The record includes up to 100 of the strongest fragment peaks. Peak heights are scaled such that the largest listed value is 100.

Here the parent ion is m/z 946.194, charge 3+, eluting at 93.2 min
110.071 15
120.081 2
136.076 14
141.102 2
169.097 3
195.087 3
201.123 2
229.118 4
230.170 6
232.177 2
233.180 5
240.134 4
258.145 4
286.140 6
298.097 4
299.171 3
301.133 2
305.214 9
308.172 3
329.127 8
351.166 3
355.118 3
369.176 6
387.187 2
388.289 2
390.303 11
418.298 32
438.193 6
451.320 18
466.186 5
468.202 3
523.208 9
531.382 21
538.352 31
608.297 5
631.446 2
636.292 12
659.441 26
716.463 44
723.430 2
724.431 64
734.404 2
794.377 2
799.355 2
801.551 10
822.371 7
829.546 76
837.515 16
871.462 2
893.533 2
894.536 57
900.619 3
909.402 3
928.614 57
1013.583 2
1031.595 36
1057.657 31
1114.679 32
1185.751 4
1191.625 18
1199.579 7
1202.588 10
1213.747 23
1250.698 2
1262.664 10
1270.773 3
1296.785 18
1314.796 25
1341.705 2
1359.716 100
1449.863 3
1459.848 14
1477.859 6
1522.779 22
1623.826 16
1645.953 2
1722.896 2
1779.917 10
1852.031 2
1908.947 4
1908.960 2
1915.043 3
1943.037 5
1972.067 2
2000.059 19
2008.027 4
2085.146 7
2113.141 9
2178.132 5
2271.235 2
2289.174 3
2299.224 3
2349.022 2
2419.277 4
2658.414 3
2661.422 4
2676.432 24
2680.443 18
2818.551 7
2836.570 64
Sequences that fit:
1. [+304.2071]-ILQGLVEGVTYPAC[+57.0215]HGIWSK[+304.2071] (99%)
Molecular formula: C118[13C]14H208N28[15N]4O34S
Calculated monoisotopic mass: 2835.5603 Da
Explained intensity: 88%
Cleavages seen: 19 of 19
Precursor neutral mass: 2835.560 Da
Matched peaks:
  110.071 H immonium
  136.076 Y immonium
  141.102 internal-PA-28
  169.097 internal-PA
  195.087 internal-HG
  201.123 internal-VT
  229.118 internal-VE
  240.134 internal-GVT-18
  258.145 internal-GVT
  286.140 internal-VEG
  298.097 internal-C[+57.0215]H
  299.171 internal-LQG
  305.214 whole tag
  308.172 internal-HGI
  329.127 internal-PAC[+57.0215]
  355.118 internal-C[+57.0215]HG
  387.187 internal-EGVT
  390.303 a1
  418.298 b1
  451.320 y1
  466.186 internal-PAC[+57.0215]H
  468.202 internal-C[+57.0215]HGI
  523.208 internal-PAC[+57.0215]HG
  531.382 b2
  538.352 y2
  631.446 a3
  636.292 internal-PAC[+57.0215]HGI
  659.441 b3
  716.463 b4
  724.431 y3
  801.551 a5
  829.546 b5
  837.515 y4
  894.536 y5
  900.619 a6
  928.614 b6
  1013.583 y6-18
  1031.595 y6
  1057.657 b7
  1114.679 b8
  1185.751 a9
  1191.625 y7
  1213.747 b9
  1262.664 y8
  1296.785 b10-18
  1314.796 b10
  1341.705 y9-18
  1359.716 y9
  1449.863 a11
  1459.848 b11-18
  1477.859 b11
  1522.779 y10
  1623.826 y11
  1645.953 b13
  1722.896 y12
  1779.917 y13
  1908.960 y14
  1915.043 a15
  1943.037 b15
  1972.067 a16
  2000.059 b16
  2008.027 y15
  2085.146 a17
  2113.141 b17
  2178.132 y17
  2271.235 a18
  2289.174 y18-17
  2299.224 b18
  2419.277 y19
  2836.570 prec

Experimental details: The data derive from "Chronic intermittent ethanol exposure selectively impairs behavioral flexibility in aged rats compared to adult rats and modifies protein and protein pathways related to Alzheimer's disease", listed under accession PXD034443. Species: Rattus norvegicus. The sample: material: hippocampus; time: aged (70 weeks old at start); tmt mix: ethanol gavage and water gavage rats; fraction: 23. The peptides come from proteins digested with trypsin. Instrument | Q Exactive HF.